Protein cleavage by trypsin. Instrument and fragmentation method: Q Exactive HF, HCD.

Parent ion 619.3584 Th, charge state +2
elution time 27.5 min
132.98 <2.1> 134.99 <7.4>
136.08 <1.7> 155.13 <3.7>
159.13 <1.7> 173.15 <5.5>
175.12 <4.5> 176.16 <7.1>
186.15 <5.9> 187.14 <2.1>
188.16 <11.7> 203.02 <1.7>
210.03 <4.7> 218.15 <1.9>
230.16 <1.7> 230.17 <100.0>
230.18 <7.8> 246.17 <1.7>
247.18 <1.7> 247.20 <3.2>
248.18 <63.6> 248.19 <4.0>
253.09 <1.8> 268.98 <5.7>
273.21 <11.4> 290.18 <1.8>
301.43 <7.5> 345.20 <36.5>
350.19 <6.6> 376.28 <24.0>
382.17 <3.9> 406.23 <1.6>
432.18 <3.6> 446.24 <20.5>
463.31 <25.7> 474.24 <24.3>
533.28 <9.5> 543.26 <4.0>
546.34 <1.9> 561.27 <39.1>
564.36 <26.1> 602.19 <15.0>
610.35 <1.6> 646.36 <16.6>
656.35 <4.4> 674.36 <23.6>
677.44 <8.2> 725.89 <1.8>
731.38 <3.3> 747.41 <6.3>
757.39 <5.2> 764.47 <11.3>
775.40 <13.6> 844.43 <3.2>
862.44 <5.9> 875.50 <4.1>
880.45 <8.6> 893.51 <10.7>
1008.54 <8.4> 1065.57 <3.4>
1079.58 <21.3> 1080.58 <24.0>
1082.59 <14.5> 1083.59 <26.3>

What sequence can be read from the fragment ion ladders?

The 2+ precursor at m/z 619.3584 corresponds to a neutral mass of 1236.702 Da.

The y-ion series, read from the C-terminus, with a start of 19.018 (water plus a proton):
y1 376.28: +357.26 = K(+229.16)
y2 463.31: +87.03 = S
y3 564.36: +101.05 = T
y4 677.44: +113.08 = L/I
y5 764.47: +87.03 = S
y6 893.51: +129.04 = E
From: last y ion; to: whole peptide (MH+); difference: 344.20 = D with the terminal +229.16

b-ion series, N-terminus onward, starting at 1.007 (a proton):
b1 345.20: +344.19 = D with the terminal +229.16
b2 474.24: +129.04 = E
b3 561.27: +87.03 = S
b4 674.36: +113.09 = L/I
b5 775.40: +101.04 = T
b6 862.44: +87.04 = S
Gap from the last b ion to MH+ - H2O: 357.26 = K(+229.16)

The match is the peptide (+229.16)-DESLTSK(+229.16). Its calculated mass is 1236.697 Da. The mass differences alone cannot distinguish L from I.

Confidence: 0.99
Peaks accounted for:
ion	m/z
intact tag	230.17
b1	345.20
y1	376.28
a2	446.24
y2	463.31
b2	474.24
a3	533.28
b3-H2O	543.26
y3-H2O	546.34
b3	561.27
y3	564.36
p-H2O++	610.35
a4	646.36
b4-H2O	656.35
b4	674.36
y4	677.44
a5	747.41
b5-H2O	757.39
y5	764.47
b5	775.40
b6-H2O	844.43
b6	862.44
y6-H2O	875.50
y6	893.51